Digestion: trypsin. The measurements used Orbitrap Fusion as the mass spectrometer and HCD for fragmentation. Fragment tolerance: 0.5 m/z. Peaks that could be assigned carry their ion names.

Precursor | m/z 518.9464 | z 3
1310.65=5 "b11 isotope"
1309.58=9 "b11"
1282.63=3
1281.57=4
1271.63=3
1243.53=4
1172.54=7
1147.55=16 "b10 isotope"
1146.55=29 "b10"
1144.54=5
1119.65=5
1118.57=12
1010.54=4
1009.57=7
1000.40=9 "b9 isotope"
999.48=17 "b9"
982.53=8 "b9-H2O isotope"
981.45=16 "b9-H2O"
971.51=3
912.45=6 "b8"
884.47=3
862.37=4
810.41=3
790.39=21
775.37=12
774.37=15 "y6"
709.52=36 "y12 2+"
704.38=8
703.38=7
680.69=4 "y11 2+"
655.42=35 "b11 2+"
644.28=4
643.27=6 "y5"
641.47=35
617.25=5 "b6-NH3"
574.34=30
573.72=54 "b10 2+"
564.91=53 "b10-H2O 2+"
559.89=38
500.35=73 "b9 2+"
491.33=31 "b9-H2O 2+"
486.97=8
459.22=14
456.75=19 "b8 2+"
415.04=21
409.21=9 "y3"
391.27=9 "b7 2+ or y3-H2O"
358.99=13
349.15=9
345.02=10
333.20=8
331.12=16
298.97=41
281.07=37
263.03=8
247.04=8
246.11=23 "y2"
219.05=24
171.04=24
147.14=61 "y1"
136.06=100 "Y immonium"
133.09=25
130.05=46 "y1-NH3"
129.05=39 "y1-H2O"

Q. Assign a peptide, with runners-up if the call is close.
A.
- HGIRLGFMSFYVK	very strong, 99%

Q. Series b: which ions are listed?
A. b8, b9, b10 and b11.